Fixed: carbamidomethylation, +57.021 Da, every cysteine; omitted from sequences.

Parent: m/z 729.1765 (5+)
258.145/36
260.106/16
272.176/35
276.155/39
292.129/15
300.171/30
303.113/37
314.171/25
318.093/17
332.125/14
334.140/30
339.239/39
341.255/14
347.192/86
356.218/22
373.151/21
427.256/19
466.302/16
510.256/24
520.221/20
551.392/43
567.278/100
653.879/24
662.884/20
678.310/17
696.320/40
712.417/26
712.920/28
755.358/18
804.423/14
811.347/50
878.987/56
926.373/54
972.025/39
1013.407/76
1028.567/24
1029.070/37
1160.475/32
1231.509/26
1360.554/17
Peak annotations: y_2 at 276.155; y_3 at 347.192; y_4 at 510.256; y_5 at 567.278; y_6 at 696.320; y_7 at 811.347; y_8 at 926.373; y_9 at 1013.407; y_10 at 1160.475; y_11 at 1231.509; y_12 at 1360.554; b_3 at 341.255; b_5 at 551.392; b_12++ at 662.884; b_13++ at 712.417; b_16++ at 878.987; b_17++ at 972.025; b_18++ at 1028.567; y_2-H2O at 258.145; y_6-H2O at 678.310; b_12-H2O++ at 653.879; internal WI-CO at 272.176; internal GYA at 292.129; internal WI at 300.171; internal IEA at 314.171; internal SDD at 318.093; internal FGE at 334.140; internal KPL at 339.239; internal LIE at 356.218; internal GEW at 373.151; internal LIEA at 427.256; internal FGEW at 520.221; b_13++ 13C at 712.920; b_18++ 13C at 1029.070
Suggested sequence: LVKPLPADKFNTVFGEWILIEAFSDDEGYAEK
Est. probability: 99%
Next best: none
Formula: C171H253N37O51
Mass error: +3.3 ppm
Share of listed intensity explained: 91%
Backbone bonds with an ion: 18 of 31
Neutral mass: 3640.846 Da
Order taken from the database: L1-K3, P4-L5, P6-T12, F14-E16, E31-K32

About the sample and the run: The sample was digested using trypsin. Fragmentation: HCD; instrument: Q Exactive.